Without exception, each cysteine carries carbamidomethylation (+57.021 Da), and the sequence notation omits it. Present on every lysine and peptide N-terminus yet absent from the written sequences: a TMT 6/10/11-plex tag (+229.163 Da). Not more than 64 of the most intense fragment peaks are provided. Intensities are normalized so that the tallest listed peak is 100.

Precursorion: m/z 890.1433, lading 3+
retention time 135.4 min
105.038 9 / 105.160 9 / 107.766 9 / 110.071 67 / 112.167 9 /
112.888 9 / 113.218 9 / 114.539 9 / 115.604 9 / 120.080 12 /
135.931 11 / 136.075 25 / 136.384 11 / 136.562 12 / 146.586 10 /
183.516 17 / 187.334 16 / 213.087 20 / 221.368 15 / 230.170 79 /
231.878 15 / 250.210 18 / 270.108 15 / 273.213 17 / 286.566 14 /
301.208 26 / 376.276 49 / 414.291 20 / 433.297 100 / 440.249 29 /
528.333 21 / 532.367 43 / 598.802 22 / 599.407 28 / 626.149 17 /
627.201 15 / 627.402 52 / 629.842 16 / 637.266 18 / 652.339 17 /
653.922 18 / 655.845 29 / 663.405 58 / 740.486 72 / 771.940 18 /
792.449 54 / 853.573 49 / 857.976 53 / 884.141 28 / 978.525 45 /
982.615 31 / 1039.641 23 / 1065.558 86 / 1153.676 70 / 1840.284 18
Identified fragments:
| m/z | ion |
|---|---|
| 376.276 | y1 +K |
| 433.297 | y2 +G |
| 532.367 | y3 +V |
| 663.405 | y4 +M |
| 792.449 | y5 +E |
| 978.525 | y6 +W |
| 1065.558 | y7 +S |
| 652.339 | y9²⁺ +TH |
| 301.208 | b1 +A |
| 414.291 | b2 +I |
| 528.333 | b3 +N |
| 627.402 | b4 +V |
| 740.486 | b5 +L |
| 853.573 | b6 +L |
| 982.615 | b7 +E |
| 1039.641 | b8 +G |
| 1153.676 | b9 +N |
| 273.213 | a1 |
| 599.407 | a4 |
| 884.141 | precursor-H2O³⁺ |
| 213.087 | int(PD) |
| 110.071 | Imm-H |
| 230.170 | tag ion |
Putative peptide: AINVLLEGNPDTHSWEMVGK - 99%
Mods: only the fixed ones; Elemental formula: C113[13C]8H192N28[15N]2O35S; Monoisotopic mass: 2667.4096 Da; Precursor error: -0.6 ppm; From protein: UBA domain-containing protein (UBAP2L, A0ABI7Z7F6); Location: 82-101; Organism: Felis catus

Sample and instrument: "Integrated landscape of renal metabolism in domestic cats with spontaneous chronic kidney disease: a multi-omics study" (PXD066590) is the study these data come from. Sample from Felis catus. Proteins were digested with trypsin. MS/MS acquired on Orbitrap Fusion Lumos.